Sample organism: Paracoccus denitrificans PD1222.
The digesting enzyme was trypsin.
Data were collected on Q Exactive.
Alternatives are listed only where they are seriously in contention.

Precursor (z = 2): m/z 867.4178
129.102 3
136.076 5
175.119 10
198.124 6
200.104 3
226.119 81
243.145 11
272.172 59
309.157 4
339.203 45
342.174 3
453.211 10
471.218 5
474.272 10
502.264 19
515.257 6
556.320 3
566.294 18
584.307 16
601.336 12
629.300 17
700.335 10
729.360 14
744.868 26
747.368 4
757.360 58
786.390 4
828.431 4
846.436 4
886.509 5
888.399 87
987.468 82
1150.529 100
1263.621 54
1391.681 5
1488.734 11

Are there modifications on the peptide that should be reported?
No, nothing to report.

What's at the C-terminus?
Arginine, R.

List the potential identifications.
SGTPQLYVMGANGGEPR
Certainty: 99%

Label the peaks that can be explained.
1150.529 → y11
888.399 → y9
987.468 → y10
226.119 → PQ internal
272.172 → y2
757.360 → y8
1263.621 → y12
339.203 → PQL internal
744.868 → y14++
502.264 → PQLY internal
566.294 → b6-H2O
629.300 → y6
584.307 → b6
729.360 → b7-H2O
601.336 → PQLYV internal
1488.734 → y14
175.119 → y1
453.211 → b5-H2O
700.335 → y7
198.124 → PQ-CO internal
515.257 → y5
136.076 → immonium Y
471.218 → b5
1391.681 → y13
828.431 → b8-H2O
846.436 → b8
747.368 → b7
786.390 → y15-H2O++

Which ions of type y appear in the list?
y1, y2, y5, y6, y7, y8, y9, y10, y11, y12, y13 and y14.